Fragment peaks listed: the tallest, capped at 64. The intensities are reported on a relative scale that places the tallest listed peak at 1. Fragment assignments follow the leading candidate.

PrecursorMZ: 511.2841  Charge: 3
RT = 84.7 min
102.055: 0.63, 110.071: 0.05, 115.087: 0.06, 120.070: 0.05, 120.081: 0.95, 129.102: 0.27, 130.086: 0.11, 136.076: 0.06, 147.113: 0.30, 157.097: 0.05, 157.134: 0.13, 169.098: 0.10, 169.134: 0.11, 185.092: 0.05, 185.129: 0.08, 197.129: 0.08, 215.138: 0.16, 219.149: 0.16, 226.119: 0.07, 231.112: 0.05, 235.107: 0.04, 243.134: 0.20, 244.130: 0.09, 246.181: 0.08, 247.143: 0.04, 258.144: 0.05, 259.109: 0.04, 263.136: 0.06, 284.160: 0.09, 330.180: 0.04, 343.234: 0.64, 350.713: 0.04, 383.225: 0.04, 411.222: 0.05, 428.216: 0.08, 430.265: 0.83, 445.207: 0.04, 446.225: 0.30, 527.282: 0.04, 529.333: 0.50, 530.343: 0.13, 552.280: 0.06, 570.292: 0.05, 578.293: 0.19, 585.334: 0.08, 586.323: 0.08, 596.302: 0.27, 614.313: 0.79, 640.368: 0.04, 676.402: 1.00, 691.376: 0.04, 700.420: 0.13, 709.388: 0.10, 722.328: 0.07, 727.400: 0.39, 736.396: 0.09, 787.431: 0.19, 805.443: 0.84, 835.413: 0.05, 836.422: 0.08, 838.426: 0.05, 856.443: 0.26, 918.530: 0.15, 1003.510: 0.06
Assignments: y1 +K at 147.113, y2 +V at 246.181, y3 +P at 343.234, y4 +S at 430.265, y5 +V at 529.333, y6 +F at 676.402, y7 +E at 805.443, y8 +L at 918.530, b2 +DK at 244.130, b4 +TT at 446.225, b6 +PA at 614.313, b7 +L at 727.400, b8 +E at 856.443, b9 +F at 1003.510, y1-H2O at 129.102, y1-NH3 at 130.086, y7-H2O at 787.431, y11-H2O 2+ at 585.334, b2-H2O at 226.119, b4-H2O at 428.216, b5-H2O 2+ at 263.136, b6-H2O at 596.302, b7-H2O at 709.388, b8-H2O at 838.426, a6 at 586.323, internal SP-CO at 157.097, internal AL-CO at 157.134, internal PA at 169.098, internal PV-CO at 169.134, internal SP at 185.092, internal AL at 185.129, internal PV at 197.129, internal LE-CO at 215.138, internal FV-CO at 219.149, internal LE at 243.134, internal FV at 247.143, internal VSP at 284.160, internal PALE at 411.222, immonium E at 102.055, immonium F at 120.081
Candidates, best first:
1. DKTTPALEFVSPVK: 99%
Elemental formula: C70H114N16O22; Theoretical neutral mass: 1530.8294 Da; Precursor mass error: +0.7 ppm; Cleavages seen: 10 of 13; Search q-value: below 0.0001; Order taken from the database: D1-K2, P5-A6

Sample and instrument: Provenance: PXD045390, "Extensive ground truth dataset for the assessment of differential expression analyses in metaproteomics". A ground-truth metaproteomics dataset built to benchmark statistical methods for differential protein abundance. Six microbes were grown in biological quadruplicate under one or two conditions (temperature, light, medium, or closely related strains) and their peptides were mixed at defined ratios into three background matrices (mouse feces, sterile corn root, gnotobiotic mouse feces), giving 13 mixes of different complexity in quadruplicate; pure cultures were also measured. Protein digestion was performed with trypsin. Tandem mass spectra were obtained on Orbitrap Exploris 480 by means of HCD fragmentation.